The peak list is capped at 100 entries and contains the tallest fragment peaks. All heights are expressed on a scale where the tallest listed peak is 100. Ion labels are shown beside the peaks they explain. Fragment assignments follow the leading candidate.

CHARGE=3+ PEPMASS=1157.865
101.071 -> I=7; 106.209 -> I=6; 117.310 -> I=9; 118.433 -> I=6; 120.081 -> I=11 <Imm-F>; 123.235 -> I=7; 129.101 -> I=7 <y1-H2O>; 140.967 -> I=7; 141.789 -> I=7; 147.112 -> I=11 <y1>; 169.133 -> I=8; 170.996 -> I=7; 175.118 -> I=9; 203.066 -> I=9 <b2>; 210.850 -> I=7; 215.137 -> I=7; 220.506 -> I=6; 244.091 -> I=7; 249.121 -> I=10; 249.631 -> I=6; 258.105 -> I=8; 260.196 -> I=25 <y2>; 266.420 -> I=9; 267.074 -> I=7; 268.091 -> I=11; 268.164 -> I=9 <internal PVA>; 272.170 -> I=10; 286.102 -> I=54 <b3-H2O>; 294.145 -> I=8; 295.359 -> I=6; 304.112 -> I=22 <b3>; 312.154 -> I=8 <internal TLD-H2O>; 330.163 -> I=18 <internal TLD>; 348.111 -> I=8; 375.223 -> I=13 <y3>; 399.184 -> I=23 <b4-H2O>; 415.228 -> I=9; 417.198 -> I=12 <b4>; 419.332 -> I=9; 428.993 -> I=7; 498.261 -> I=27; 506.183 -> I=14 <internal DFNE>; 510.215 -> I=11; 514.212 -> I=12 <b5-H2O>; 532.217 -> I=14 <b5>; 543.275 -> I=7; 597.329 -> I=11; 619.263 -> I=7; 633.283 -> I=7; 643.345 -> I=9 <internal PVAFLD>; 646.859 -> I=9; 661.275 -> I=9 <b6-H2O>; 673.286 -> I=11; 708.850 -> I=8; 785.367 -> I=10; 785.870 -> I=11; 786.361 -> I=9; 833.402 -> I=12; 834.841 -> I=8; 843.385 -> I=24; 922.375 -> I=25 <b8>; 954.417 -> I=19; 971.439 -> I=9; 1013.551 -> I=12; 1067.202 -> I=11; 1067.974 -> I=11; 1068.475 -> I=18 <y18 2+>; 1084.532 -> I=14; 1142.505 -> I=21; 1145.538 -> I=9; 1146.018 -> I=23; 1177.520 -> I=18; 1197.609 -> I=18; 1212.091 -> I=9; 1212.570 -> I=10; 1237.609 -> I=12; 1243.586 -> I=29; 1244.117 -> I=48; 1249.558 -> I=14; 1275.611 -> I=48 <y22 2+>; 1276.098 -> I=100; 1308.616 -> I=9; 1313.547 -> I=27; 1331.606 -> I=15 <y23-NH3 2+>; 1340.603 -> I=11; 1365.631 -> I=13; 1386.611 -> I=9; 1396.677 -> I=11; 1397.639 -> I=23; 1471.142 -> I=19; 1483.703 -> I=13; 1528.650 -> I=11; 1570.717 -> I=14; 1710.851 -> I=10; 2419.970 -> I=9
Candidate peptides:
* DSTLDFNEPVAFLDTGIWHPM[+15.9949]APTM[+15.9949]YDDIK	0.90
Molecular formula: C156H227N35O51S2 | Monoisotopic mass: 3470.5687 Da | Explained intensity: 29% | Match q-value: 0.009 | Residues the ladder does not order: D1-S2, F6-E8, P9-F12, L13-D27

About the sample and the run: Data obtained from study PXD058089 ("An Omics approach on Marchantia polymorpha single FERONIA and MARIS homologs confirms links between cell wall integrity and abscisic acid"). Organism: Marchantia polymorpha. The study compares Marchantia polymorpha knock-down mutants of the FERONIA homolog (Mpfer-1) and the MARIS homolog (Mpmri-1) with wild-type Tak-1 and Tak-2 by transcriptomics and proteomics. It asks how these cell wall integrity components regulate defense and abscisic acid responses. Conditions of this sample: run type: fraction series; material: thallus with rhizoids; pooled conditions: Tak-1, Tak-2, Mpfer-1, Mpmri-1; extract: strong cation exchange fractionation; fraction: SCX fraction 6. Proteolysis was carried out with trypsin. The mass spectrometer used was Q Exactive Plus, with HCD as the fragmentation method.